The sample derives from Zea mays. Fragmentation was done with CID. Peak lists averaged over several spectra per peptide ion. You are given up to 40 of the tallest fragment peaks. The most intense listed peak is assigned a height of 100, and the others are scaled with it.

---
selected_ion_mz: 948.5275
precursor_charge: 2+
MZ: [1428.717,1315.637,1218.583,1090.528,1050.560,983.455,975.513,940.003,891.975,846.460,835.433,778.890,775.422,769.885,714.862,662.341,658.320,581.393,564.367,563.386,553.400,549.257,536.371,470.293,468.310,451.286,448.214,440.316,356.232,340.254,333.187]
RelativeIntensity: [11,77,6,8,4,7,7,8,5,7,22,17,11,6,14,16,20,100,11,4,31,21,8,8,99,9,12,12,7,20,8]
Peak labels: 333.19: y2 +WK, 448.21: y3 +D, 549.26: y4 +T, 662.34: y5 +L, 775.42: y6 +L, 846.46: y7 +A, 975.51: y8 +E, 1090.53: y9 +D, 1218.58: y10 +Q, 1315.64: y11 +P, 658.32: y11 2+, 1428.72: y12 +L, 714.86: y12 2+, 778.89: y13 2+ +Q, 835.43: y14 2+ +I, 891.98: y15 2+ +L, 340.25: b3 +ILI, 468.31: b4 +Q, 581.39: b5 +L, 1050.56: b9, 769.89: y13-H2O 2+, 451.29: b4-NH3, 563.39: b5-H2O, 564.37: b5-NH3, 440.32: a4, 553.40: a5, 940.00: precursor-NH3 2+
Leading candidate: ILIQLPQDEALLTDWK [99%]
Molecular formula: C88H142N20O26; Residues the ladder does not order: W15-K16